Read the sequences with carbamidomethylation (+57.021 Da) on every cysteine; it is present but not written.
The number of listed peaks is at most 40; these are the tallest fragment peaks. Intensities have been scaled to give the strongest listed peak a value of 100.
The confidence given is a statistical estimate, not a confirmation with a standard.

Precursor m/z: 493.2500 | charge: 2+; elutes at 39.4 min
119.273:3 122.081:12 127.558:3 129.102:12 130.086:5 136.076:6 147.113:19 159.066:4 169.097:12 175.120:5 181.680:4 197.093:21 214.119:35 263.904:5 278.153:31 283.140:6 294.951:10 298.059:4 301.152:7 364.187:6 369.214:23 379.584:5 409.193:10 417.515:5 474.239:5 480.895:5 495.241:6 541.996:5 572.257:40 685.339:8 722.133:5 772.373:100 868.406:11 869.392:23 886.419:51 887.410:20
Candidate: VNSLYMMK
Confidence: high, 90%
Molecular formula: C43H72N10O12S2 | Calculated monoisotopic mass: 984.4773 Da | Matched intensity: 74% | Backbone bonds with an ion: 7 of 7 | Species: Homo sapiens | Order not shown by the fragments: none
Assignments:
129.102	y1-H2O
130.086	y1-NH3
136.076	imm Y
147.113	y1
197.093	b2-NH3
214.119	b2
278.153	y2
283.140	b3-H2O
301.152	b3
364.187	SLY internal
409.193	y3
572.257	y4
685.339	y5
772.373	y6
868.406	y7-H2O
869.392	y7-NH3
886.419	y7

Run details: Sample from Homo sapiens. The experiment used HCD for fragmentation.